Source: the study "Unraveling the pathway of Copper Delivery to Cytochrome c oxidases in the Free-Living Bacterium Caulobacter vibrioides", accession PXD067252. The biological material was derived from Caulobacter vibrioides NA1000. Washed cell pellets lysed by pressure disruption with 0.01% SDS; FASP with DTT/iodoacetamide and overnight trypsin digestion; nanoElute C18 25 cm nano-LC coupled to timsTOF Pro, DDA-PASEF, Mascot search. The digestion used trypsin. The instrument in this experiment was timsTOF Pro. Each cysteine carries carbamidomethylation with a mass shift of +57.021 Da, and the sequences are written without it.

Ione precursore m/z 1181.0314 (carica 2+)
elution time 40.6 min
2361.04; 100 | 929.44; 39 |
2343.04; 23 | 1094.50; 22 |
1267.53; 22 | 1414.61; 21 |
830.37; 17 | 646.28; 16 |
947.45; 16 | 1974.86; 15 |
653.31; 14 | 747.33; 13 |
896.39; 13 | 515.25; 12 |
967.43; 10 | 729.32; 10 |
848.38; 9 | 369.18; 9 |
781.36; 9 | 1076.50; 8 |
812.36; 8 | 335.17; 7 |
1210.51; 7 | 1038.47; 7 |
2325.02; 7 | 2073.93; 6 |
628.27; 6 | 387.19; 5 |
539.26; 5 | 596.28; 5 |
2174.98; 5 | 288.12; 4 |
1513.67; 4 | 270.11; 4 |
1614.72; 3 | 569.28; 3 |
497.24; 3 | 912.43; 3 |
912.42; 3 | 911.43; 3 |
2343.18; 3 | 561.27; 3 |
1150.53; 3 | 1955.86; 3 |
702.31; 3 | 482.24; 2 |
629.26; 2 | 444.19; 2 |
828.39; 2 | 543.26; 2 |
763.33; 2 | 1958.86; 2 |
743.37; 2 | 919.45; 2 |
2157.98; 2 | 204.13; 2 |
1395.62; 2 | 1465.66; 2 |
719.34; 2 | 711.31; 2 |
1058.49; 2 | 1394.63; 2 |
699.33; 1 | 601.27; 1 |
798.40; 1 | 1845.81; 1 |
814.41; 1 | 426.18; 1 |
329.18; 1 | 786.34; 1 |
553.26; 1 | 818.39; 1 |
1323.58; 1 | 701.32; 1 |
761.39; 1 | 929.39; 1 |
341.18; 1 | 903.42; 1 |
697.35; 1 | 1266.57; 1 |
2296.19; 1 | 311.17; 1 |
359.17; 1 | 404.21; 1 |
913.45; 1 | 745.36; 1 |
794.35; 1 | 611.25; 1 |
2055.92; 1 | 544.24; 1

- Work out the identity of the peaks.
    2361.04 p
  929.44 b9-18
  1267.53 y14
  1414.61 y15
  830.37 b8-18
  646.28 b6
  947.45 b9
  1974.86 y20
  653.31 y7
  747.33 b7
  896.39 y9
  515.25 b5
  967.43 y10
  729.32 b7-18
  848.38 b8
  369.18 b4-18
  781.36 y8
  1076.50 b10-18
  335.17 y3
  1210.51 y13
  1038.47 y11
  2073.93 y21
  628.27 b6-18
  387.19 b4
  539.26 y5
  596.28 y6
  2174.98 y22
  288.12 b3
  1513.67 y16
  270.11 b3-18
  1614.72 y17
  497.24 b5-18
  482.24 y4
  629.26 b6-17
  919.45 a9
  204.13 y2
  1395.62 b14 13C
  1465.66 b15
  719.34 a7
  1394.63 b14
  329.18 internal TVQ
  1323.58 b13
  1266.57 b12
  311.17 internal TVQ-18
  359.17 internal VQM
  2055.92 y21-18

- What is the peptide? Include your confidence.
  DATVQMTTVFGDGAADQGGGFMGK
Confidence: 0.99

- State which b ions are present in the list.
  b3, b4, b5, b6, b7, b8, b9, b12, b13, b14 and b15.